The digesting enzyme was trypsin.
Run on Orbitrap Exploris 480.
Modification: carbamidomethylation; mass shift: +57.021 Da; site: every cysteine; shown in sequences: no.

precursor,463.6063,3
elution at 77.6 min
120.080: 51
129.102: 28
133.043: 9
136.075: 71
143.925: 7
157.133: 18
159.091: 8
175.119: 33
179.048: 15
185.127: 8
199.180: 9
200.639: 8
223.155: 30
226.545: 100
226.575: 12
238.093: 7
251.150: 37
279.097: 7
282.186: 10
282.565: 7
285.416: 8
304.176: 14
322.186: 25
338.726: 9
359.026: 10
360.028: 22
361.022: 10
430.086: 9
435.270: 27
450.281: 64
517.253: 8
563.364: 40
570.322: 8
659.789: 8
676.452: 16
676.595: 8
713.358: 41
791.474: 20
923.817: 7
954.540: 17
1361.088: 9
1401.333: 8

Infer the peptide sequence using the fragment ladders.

Precursor neutral mass is 1387.797 Da (m/z 463.6063, charge state 3+).

Reading from the C-terminal end, the y series starts at water plus a proton (19.018):
y1 175.119: +156.101 = R
y3 450.281: +275.162 = a gap that fits F + K (order open)
y4 563.364: +113.083 = L/I
y5 676.452: +113.088 = L/I
y6 791.474: +115.022 = D
y7 954.540: +163.066 = Y
What remains between the final y ion and the whole peptide (MH+)? 434.26 = a gap that this step does not resolve

b ions, from the N-terminus, starting at a proton (1.007):
b2 251.150: +250.143 = a gap that fits H + L/I (order open)
b3 322.186: +71.036 = A
b4 435.270: +113.084 = L/I
b6 713.358: +278.088 = a gap that fits D + Y, or M + M(+15.99) (order open)

From these steps alone: <250.143>ALYDLL<275.162>R. L is written for L/I.

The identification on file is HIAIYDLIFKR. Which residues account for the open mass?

250.143 = HI (calculated 250.143)
275.162 = FK (calculated 275.163)
Whole peptide: calculated 1387.798 Da, measured 1387.797.

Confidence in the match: 0.99
Marked peaks: y(1) = 175.119, y(3) = 450.281, y(4) = 563.364, y(4)^2+ = 282.186, y(5) = 676.452, y(5)^2+ = 338.726, y(6) = 791.474, y(7) = 954.540, b(2) = 251.150, b(3) = 322.186, b(4) = 435.270, b(6) = 713.358, b(3)-18 = 304.176, a(2) = 223.155, int IA-28 = 157.133, int IA = 185.127, int YD = 279.097, Imm-F = 120.080, Imm-Y = 136.075